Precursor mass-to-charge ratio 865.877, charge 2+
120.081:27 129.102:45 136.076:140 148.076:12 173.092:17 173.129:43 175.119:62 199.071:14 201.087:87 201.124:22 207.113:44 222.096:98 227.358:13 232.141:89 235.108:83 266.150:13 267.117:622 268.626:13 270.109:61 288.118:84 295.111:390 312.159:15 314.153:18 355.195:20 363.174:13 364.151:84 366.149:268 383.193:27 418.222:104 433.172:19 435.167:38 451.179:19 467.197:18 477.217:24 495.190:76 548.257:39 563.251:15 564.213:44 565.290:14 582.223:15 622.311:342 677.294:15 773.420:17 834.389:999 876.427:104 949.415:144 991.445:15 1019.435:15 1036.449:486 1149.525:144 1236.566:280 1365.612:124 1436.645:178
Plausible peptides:
* MYAESISDPDGFWGR - 99%
Mods: none; Formula: C77H107N19O25S; Intensity explained: 90%; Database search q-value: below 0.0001; Protein: Acetyl-coenzyme A synthetase (acsA, A1BAR9); Position in protein: 28-42
Matched peaks:
120.081	imm(F)
136.076	imm(Y)
173.092	int AE-CO
173.129	int SI-CO
175.119	y1
201.087	int AE
201.124	int SI
207.113	int YA-CO
232.141	y2
235.108	int YA
267.117	a2
270.109	int PDG
288.118	int AES
295.111	b2
364.151	int YAE
366.149	b3
418.222	y3
467.197	a4
495.190	b4
548.257	y4-NH3
564.213	b5-H2O
565.290	y4
582.223	b5
622.311	y5
677.294	b6-H2O
834.389	y7
949.415	y8
1036.449	y9
1149.525	y10
1236.566	y11
1365.612	y12
1436.645	y13

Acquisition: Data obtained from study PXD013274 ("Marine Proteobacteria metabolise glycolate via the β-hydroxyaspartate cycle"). Sample origin: Paracoccus denitrificans PD1222. Recorded for this sample: strain: PD1222; material: cells; time: mid-exponential phase; extract: SDS lysate, tryptic peptides (SP3). The protein sample was treated with trypsin for digestion. Which instrument? Q Exactive.